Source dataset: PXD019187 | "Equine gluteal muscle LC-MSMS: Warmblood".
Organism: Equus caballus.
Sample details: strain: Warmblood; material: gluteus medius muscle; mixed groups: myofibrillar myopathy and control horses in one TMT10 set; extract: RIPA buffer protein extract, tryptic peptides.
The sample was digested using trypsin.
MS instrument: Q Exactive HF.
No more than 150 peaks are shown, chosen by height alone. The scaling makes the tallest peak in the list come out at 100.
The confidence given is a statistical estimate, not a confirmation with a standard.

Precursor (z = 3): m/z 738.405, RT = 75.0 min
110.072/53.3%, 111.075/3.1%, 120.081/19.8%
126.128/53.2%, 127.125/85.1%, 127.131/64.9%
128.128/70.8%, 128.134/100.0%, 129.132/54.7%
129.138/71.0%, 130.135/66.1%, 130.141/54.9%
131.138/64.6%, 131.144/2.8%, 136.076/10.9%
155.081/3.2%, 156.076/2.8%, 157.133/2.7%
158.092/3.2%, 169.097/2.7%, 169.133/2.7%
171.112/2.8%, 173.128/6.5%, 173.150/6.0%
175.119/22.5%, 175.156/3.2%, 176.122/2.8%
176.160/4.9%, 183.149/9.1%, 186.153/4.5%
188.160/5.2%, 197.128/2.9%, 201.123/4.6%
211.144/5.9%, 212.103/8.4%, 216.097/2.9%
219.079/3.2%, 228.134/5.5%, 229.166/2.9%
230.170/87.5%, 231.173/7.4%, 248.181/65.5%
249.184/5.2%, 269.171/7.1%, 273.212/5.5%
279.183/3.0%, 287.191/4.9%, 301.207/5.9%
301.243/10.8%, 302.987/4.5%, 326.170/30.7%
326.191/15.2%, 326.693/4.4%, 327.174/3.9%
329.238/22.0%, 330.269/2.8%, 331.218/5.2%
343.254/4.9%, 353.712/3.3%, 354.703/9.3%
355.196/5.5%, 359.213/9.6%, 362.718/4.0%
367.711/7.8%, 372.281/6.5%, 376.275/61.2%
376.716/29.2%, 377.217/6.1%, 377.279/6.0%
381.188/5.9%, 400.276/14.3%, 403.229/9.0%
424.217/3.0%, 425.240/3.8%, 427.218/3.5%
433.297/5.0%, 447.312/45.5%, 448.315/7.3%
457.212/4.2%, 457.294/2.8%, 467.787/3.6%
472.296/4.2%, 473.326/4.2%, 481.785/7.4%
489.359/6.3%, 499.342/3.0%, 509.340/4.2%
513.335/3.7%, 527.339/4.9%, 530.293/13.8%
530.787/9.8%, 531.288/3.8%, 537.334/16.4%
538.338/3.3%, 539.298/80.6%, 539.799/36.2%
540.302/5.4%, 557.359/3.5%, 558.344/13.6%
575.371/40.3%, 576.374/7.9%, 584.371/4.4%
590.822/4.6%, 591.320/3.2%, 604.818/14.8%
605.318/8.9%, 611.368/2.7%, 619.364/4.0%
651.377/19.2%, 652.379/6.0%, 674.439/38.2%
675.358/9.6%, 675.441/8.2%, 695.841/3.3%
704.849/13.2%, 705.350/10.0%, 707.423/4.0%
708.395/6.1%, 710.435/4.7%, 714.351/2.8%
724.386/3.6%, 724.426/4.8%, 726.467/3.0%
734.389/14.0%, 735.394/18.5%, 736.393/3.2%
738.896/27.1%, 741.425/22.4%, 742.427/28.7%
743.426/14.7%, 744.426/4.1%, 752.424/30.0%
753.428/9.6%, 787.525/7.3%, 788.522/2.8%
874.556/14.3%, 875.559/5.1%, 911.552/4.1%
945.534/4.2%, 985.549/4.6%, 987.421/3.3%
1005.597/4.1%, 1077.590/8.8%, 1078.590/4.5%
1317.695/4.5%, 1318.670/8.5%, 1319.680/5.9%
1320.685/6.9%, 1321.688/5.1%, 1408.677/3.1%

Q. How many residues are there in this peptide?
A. Number of residues: 16.

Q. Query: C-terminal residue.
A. Residue: lysine (K).

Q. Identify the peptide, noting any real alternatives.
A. [TMT6plex]-GIHNTPLDMMSIVQAK[TMT6plex]
Conf.: 99%

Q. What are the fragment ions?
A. y1 at 376.275 | y2 at 447.312 | y3 at 575.371 | y4 at 674.439 | y5 at 787.525 | y6 at 874.556 | y7 at 1005.597 | y14³⁺ at 605.318 | b1 at 287.191 | b2 at 400.276 | b3 at 537.334 | b3²⁺ at 269.171 | b4 at 651.377 | b4²⁺ at 326.191 | b5 at 752.424 | b5²⁺ at 376.716 | b6²⁺ at 425.240 | b7²⁺ at 481.785 | b8 at 1077.590 | b8²⁺ at 539.298 | b9²⁺ at 604.818 | y3-H2O at 557.359 | y3-NH3 at 558.344 | b5-NH3 at 735.394 | b5-H2O²⁺ at 367.711 | b7-NH3 at 945.534 | b8-H2O²⁺ at 530.293 | b8-NH3²⁺ at 530.787 | b11-H2O²⁺ at 704.849 | a2 at 372.281 | a3 at 509.340 | a5 at 724.426 | internal SI-CO at 173.128 | internal PL-CO at 183.149 | internal SI at 201.123 | internal PL at 211.144 | internal NT at 216.097 | internal MS at 219.079 | internal VQ at 228.134 | internal PLD at 326.170 | internal TPLD at 427.218 | internal PLDM at 457.212 | immonium H at 110.072 | whole tag at 230.170 | tag reporter at 126.128 | tag reporter at 127.125 | tag reporter at 127.131 | tag reporter at 128.128 | tag reporter at 128.134 | tag reporter at 129.132 | tag reporter at 129.138 | tag reporter at 130.135 | tag reporter at 130.141 | tag reporter at 131.138 | tag reporter at 131.144 | immonium H isotope at 111.075 | whole tag isotope at 231.173 | b4²⁺ isotope at 326.693 | internal PLD isotope at 327.174 | b5²⁺ isotope at 377.217 | y1 isotope at 377.279 | y2 isotope at 448.315 | b3 isotope at 538.338 | b8²⁺ isotope at 539.799 | b8²⁺ 2nd isotope at 540.302 | y3 isotope at 576.374 | b4 isotope at 652.379 | y4 isotope at 675.441 | b11-H2O²⁺ isotope at 705.350 | b5-NH3 isotope at 736.393 | b5 isotope at 753.428 | y5 isotope at 788.522 | y6 isotope at 875.559 | b8 isotope at 1078.590
Likely also present: [TMT6plex]-ELFDPIIQDR [z=2] - y1 at 175.119 | b2 at 472.296 | y4 at 531.288 | b3 at 619.364 | b4 at 734.389 | y6 at 741.425